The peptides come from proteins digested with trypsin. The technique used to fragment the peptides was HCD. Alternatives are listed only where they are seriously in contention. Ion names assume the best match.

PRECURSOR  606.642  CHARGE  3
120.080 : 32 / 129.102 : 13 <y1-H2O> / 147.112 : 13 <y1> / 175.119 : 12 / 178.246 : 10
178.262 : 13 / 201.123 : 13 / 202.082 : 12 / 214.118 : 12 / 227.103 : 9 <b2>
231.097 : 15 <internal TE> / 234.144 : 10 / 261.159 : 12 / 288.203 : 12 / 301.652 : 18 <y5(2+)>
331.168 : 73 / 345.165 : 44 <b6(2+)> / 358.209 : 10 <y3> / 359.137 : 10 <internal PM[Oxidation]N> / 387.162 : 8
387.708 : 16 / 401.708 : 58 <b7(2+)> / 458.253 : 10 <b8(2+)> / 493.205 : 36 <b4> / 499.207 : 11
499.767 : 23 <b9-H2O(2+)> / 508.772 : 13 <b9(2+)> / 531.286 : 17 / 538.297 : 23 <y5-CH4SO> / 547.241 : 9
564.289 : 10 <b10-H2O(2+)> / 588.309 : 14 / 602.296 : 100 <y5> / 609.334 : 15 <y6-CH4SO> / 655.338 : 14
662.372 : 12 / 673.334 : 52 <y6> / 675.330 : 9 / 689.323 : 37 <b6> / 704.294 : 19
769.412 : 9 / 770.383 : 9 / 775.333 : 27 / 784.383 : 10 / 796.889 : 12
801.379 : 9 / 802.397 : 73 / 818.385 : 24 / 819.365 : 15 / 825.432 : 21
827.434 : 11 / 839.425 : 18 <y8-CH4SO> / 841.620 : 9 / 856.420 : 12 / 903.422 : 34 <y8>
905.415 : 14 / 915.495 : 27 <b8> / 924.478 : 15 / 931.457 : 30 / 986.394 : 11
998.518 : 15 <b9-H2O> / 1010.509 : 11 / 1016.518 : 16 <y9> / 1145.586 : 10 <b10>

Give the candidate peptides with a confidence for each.
PEEHPVLLTEAPM[Oxidation]NPK
Assignment confidence: 99%

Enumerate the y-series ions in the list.
y1, y3, y5, y6, y8 and y9.

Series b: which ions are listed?
b2, b4, b6, b7, b8, b9 and b10.